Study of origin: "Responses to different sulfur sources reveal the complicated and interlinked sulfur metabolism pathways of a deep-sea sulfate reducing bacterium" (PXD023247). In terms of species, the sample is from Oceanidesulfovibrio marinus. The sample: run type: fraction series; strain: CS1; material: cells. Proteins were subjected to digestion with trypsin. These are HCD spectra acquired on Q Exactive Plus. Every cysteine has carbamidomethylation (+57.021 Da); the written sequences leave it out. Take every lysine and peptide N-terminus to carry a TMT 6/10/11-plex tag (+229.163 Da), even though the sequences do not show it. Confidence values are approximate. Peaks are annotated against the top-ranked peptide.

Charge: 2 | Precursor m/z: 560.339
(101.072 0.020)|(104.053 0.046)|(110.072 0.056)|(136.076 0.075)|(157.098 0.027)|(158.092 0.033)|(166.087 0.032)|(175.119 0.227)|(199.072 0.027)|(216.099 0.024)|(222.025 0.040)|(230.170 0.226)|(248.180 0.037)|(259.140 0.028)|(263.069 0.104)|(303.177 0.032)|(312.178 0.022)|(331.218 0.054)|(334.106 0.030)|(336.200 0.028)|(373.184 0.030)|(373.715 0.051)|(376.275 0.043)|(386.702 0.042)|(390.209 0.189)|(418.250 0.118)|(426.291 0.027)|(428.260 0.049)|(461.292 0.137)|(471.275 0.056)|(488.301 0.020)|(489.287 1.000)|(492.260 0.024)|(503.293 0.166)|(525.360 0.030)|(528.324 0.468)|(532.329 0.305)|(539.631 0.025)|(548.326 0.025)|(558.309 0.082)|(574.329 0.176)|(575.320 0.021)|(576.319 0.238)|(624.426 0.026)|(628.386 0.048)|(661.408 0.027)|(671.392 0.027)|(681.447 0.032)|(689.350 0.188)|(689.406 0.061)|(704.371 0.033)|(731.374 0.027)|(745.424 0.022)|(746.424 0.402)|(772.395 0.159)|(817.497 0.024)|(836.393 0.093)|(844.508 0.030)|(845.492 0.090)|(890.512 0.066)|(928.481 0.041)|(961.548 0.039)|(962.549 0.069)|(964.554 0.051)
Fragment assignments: {"y1": 175.12, "cleaved tag": 230.17, "immonium Y": 136.08, "y1-NH3": 158.09, "b5": 681.45, "b3": 525.36, "b6": 844.51, "y2-NH3": 259.14, "b2": 426.29, "b4": 624.43}
Assignment: PVVVGYTR (85%)
Matched intensity: 12% | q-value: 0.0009 | Neutral mass: 1118.663 Da